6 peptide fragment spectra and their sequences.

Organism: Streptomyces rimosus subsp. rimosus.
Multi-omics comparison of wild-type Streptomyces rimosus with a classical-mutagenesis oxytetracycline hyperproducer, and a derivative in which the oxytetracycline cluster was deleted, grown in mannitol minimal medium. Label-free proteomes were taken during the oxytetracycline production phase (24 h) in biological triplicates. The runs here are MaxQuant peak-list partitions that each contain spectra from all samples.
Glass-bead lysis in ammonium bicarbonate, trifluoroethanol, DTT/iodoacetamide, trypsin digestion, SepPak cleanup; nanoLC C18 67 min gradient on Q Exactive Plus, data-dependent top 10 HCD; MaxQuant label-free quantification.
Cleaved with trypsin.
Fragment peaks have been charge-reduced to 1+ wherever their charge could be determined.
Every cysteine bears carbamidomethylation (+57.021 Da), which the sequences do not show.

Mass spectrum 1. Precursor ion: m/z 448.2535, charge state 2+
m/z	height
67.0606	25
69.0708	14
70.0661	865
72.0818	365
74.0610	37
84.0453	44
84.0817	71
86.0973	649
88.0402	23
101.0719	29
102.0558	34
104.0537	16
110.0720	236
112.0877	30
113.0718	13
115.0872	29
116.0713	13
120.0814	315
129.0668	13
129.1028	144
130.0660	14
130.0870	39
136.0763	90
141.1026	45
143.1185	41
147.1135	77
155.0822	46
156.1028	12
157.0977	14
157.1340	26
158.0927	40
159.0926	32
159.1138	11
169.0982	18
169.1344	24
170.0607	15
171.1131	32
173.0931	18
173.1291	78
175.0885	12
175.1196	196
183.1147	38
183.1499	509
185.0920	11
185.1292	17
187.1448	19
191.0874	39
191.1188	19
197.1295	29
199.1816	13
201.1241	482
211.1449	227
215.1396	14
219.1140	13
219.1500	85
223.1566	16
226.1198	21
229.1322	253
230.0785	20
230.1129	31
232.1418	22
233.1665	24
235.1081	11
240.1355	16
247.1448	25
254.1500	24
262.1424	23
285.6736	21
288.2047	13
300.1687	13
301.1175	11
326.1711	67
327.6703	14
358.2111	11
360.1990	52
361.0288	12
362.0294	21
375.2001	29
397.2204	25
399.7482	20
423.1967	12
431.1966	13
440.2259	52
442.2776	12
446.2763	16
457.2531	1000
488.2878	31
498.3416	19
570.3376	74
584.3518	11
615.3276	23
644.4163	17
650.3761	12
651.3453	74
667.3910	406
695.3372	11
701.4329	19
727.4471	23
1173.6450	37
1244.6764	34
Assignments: 175.1196 [y1 +R]; 232.1418 [y2 +G]; 360.1990 [y4 +GA]; 457.2531 [y5 +P]; 229.1322 [y5^2]; 570.3376 [y6 +L]; 285.6736 [y6^2]; 667.3910 [y7 +P]; 326.1711 [b3 +DLP]; 158.0927 [y1-NH3]; 440.2259 [y5-NH3]; 88.0402 [a1]; 201.1241 [a2]; 101.0719 [int(GA-CO)]; 129.0668 [int(GA)]; 155.0822 [int(PG)]; 183.1499 [int(LP-CO)]; 211.1449 [int(LP)]; 226.1198 [int(PGA)]; 70.0661 [Imm-P]; 86.0973 [Imm-L/I]; 112.0877 [Imm-R-NH3]
Likeliest peptide: DLPLPGAGR
Posterior probability: 99%
Other candidates: none

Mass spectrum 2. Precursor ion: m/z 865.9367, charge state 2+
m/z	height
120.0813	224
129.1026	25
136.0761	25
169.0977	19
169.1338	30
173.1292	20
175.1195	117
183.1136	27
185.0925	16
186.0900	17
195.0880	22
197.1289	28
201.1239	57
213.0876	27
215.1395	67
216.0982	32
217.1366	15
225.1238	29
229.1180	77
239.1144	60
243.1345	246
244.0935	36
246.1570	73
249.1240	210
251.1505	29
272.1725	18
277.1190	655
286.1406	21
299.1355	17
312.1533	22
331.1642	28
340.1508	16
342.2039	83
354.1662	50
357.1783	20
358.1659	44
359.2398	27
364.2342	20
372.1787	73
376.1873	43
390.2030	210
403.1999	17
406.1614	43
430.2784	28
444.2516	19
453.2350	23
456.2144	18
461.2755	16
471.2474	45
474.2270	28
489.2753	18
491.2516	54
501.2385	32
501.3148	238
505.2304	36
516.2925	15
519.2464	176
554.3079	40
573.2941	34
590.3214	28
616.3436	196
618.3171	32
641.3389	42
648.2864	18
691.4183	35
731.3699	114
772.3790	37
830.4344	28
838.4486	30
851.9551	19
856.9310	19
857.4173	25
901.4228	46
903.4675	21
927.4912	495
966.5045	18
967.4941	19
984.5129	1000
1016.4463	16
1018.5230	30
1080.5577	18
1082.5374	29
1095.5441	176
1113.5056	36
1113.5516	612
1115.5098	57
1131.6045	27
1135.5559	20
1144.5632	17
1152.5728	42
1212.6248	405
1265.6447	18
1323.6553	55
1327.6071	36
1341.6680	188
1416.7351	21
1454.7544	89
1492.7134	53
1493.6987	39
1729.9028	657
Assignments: 175.1195 [y1 +R]; 246.1570 [y2 +A]; 359.2398 [y3 +L]; 430.2784 [y4 +A]; 501.3148 [y5 +A]; 616.3436 [y6 +D]; 731.3699 [y7 +D]; 830.4344 [y8 +V]; 927.4912 [y9 +P]; 984.5129 [y10 +G]; 1113.5516 [y11 +E]; 1212.6248 [y12 +V]; 1341.6680 [y13 +E]; 1454.7544 [y14 +L]; 277.1190 [b2 +FE]; 390.2030 [b3 +L]; 519.2464 [b4 +E]; 618.3171 [b5 +V]; 966.5045 [y10-H2O]; 967.4941 [y10-NH3]; 1095.5441 [y11-H2O]; 1323.6553 [y13-H2O]; 501.2385 [b4-H2O]; 249.1240 [a2]; 491.2516 [a4]; 590.3214 [a5]; 856.9310 [prec-H2O^2]; 857.4173 [prec-NH3^2]; 169.1338 [int(PV-CO)]; 197.1289 [int(PV)]; 201.1239 [int(EV-CO)]; 215.1395 [int(EL-CO)]; 225.1238 [int(EL-H2O)]; 229.1180 [int(EV)]; 243.1345 [int(EL)]; 286.1406 [int(VEG)]; 312.1533 [int(PVD)]; 342.2039 [int(LEV)]; 354.1662 [int(ELE-H2O)]; 372.1787 [int(ELE)]; 471.2474 [int(ELEV)]; 120.0813 [Imm-F]
Likeliest peptide: FELEVEGPVDDAALAR
Posterior probability: 99%
Other candidates: none

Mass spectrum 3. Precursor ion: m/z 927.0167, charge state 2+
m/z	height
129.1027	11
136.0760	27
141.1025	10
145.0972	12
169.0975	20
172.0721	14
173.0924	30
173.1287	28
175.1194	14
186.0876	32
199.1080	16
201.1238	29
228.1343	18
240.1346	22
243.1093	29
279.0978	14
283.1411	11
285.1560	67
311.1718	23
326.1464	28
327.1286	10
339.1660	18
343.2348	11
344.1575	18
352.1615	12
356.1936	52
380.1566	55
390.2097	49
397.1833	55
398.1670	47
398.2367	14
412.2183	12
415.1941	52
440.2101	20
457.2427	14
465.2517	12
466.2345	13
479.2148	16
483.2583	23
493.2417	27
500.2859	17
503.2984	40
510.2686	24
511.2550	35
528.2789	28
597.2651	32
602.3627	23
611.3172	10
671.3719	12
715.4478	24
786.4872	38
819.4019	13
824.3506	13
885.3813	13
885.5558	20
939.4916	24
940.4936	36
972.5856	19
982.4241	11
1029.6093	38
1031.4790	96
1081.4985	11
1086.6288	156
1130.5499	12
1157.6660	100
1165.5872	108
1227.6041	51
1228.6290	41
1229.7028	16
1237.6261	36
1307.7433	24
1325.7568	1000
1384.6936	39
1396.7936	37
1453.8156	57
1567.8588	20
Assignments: 175.1194 [y1 +R]; 390.2097 [y4 +GGT]; 503.2984 [y5 +I]; 602.3627 [y6 +V]; 715.4478 [y7 +L]; 786.4872 [y8 +A]; 885.5558 [y9 +V]; 972.5856 [y10 +S]; 1029.6093 [y11 +G]; 1086.6288 [y12 +G]; 1157.6660 [y13 +A]; 1325.7568 [y15 +PA]; 1396.7936 [y16 +A]; 1453.8156 [y17 +G]; 1567.8588 [y18 +N]; 173.0924 [b2 +TA]; 457.2427 [b5 +ING]; 528.2789 [b6 +A]; 1307.7433 [y15-H2O]; 440.2101 [b5-NH3]; 510.2686 [b6-H2O]; 511.2550 [b6-NH3]; 145.0972 [a2]; 500.2859 [a6]; 141.1025 [int(AP-CO)]; 169.0975 [int(AP)]; 172.0721 [int(NG)]; 186.0876 [int(AGG)]; 228.1343 [int(IN)]; 240.1346 [int(APA)]; 243.1093 [int(NGA)]; 285.1560 [int(ING)]; 311.1718 [int(APAA)]; 356.1936 [int(AING)]
Likeliest peptide: TAINGAPAAGGSVALVIGGTR
Posterior probability: 99%
Other candidates: none

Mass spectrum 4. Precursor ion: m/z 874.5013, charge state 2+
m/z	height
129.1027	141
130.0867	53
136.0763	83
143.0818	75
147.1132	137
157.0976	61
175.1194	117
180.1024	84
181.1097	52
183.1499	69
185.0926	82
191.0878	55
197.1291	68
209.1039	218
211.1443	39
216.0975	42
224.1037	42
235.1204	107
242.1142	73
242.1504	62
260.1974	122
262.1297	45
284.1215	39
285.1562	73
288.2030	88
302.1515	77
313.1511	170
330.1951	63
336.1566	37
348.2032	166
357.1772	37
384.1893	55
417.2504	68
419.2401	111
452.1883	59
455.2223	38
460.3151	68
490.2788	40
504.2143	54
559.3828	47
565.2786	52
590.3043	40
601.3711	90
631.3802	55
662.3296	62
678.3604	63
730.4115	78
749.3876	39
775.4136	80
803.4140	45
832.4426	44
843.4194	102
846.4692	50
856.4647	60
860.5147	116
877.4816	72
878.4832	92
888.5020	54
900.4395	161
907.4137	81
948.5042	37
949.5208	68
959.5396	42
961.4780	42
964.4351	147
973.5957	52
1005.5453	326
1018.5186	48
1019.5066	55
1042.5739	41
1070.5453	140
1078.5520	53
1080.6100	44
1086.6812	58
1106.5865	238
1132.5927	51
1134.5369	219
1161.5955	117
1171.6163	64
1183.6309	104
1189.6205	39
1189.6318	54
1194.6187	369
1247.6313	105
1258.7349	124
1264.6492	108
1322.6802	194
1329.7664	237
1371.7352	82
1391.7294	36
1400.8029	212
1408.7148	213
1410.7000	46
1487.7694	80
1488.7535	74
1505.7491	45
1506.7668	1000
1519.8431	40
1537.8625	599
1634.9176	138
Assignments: 147.1132 [y1 +K]; 260.1974 [y2 +L]; 460.3151 [y4 +TV]; 559.3828 [y5 +V]; 860.5147 [y8 +ATE]; 973.5957 [y9 +I]; 1086.6812 [y10 +L]; 1258.7349 [y12 +GD]; 1329.7664 [y13 +A]; 1400.8029 [y14 +A]; 1537.8625 [y15 +H]; 1634.9176 [y16 +P]; 211.1443 [b2 +LP]; 348.2032 [b3 +H]; 419.2401 [b4 +A]; 490.2788 [b5 +A]; 662.3296 [b7 +GD]; 775.4136 [b8 +L]; 888.5020 [b9 +I]; 959.5396 [b10 +A]; 1189.6205 [b12 +TE]; 129.1027 [y1-H2O]; 130.0867 [y1-NH3]; 1519.8431 [y15-H2O]; 330.1951 [b3-H2O]; 1042.5739 [b11-H2O]; 1171.6163 [b12-H2O]; 1371.7352 [b14-H2O]; 183.1499 [a2]; 357.1772 [int(AGDL)]
Likeliest peptide: LPHAAGDLIATEVTVLK
Posterior probability: 99%
Other candidates: none

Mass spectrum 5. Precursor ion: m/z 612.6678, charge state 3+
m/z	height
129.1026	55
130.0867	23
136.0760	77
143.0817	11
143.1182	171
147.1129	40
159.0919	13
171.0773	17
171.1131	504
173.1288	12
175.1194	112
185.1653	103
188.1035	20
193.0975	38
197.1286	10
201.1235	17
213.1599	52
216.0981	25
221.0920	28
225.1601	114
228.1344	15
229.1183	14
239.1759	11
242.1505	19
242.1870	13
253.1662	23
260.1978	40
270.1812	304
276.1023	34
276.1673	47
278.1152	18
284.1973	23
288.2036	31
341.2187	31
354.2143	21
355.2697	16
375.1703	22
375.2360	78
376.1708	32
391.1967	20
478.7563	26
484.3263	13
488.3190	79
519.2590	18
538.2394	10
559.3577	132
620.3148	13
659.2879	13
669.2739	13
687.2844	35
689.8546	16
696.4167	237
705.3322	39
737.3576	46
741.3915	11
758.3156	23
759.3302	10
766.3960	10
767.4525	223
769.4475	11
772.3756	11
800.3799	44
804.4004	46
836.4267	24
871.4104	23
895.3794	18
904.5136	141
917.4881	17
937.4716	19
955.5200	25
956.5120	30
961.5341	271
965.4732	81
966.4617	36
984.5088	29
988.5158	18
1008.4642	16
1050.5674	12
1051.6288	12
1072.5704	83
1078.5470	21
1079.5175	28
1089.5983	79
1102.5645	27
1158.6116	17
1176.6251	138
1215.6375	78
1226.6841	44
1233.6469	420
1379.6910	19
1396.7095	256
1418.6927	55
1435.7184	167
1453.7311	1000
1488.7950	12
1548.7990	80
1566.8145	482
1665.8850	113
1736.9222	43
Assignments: 175.1194 [y1 +R]; 288.2036 [y2 +L]; 375.2360 [y3 +S]; 488.3190 [y4 +L]; 559.3577 [y5 +A]; 696.4167 [y6 +H]; 767.4525 [y7 +A]; 904.5136 [y8 +H]; 961.5341 [y9 +G]; 1089.5983 [y10 +Q]; 1176.6251 [y11 +S]; 1233.6469 [y12 +G]; 1396.7095 [y13 +Y]; 1453.7311 [y14 +G]; 1566.8145 [y15 +L]; 1665.8850 [y16 +V]; 1736.9222 [y17 +A]; 171.1131 [b2 +VA]; 270.1812 [b3 +V]; 1548.7990 [b16]; 1072.5704 [y10-NH3]; 1158.6116 [y11-H2O]; 1215.6375 [y12-H2O]; 1379.6910 [y13-NH3]; 689.8546 [y13-H2O^2]; 1435.7184 [y14-H2O]; 143.1182 [a2]; 242.1870 [a3]; 173.1288 [int(LS-CO)]; 185.1653 [int(VL-CO)]; 188.1035 [int(SQ-CO)]; 193.0975 [int(GY-CO)]; 201.1235 [int(LS)]; 213.1599 [int(VL)]; 216.0981 [int(SQ)]; 221.0920 [int(GY)]; 278.1152 [int(GYG)]; 284.1973 [int(AVL)]; 341.2187 [int(AVLG)]; 391.1967 [int(LGYG)]; 136.0760 [Imm-Y]
Likeliest peptide: VAVLGYGSQGHAHALSLR
Posterior probability: 99%
Other candidates: none

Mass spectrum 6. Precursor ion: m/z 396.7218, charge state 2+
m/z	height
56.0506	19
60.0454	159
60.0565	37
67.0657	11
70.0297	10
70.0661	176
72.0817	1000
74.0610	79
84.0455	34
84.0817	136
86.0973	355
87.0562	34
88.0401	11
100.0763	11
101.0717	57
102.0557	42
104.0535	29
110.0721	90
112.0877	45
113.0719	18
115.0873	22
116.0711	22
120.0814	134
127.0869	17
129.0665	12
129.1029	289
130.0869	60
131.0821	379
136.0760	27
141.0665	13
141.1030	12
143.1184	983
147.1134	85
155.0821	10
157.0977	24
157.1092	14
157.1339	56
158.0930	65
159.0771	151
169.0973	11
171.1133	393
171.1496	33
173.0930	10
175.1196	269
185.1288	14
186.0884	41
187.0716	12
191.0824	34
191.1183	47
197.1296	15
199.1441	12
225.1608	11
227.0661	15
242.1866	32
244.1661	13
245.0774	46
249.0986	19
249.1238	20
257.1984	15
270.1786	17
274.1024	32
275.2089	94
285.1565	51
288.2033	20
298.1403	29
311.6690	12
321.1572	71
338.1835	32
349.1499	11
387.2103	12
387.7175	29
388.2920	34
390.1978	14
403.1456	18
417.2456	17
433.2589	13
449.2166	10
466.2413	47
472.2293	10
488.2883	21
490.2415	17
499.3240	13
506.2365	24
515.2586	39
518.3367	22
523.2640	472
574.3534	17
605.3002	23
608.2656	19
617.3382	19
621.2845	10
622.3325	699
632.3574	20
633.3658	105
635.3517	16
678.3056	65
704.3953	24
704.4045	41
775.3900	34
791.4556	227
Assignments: 175.1196 [y1 +R]; 338.1835 [y2 +Y]; 466.2413 [y3 +Q]; 523.2640 [y4 +G]; 622.3325 [y5 +V]; 311.6690 [y5^2]; 171.1133 [b2 +AV]; 270.1786 [b3 +V]; 157.1092 [y1-H2O]; 158.0930 [y1-NH3]; 321.1572 [y2-NH3]; 449.2166 [y3-NH3]; 506.2365 [y4-NH3]; 605.3002 [y5-NH3]; 143.1184 [a2]; 242.1866 [a3]; 387.7175 [prec-H2O^2]; 129.1029 [int(VG-CO)]; 157.0977 [int(VG)]; 171.1496 [int(VV-CO)]; 186.0884 [int(GQ)]; 199.1441 [int(VV)]; 285.1565 [int(VGQ)]; 349.1499 [int(GQY)]; 72.0817 [Imm-V]; 84.0455 [Imm-Q-NH3]; 101.0717 [Imm-Q]; 112.0877 [Imm-R-NH3]; 136.0760 [Imm-Y]
Likeliest peptide: AVVGQYR
Posterior probability: 95%
Other candidates: none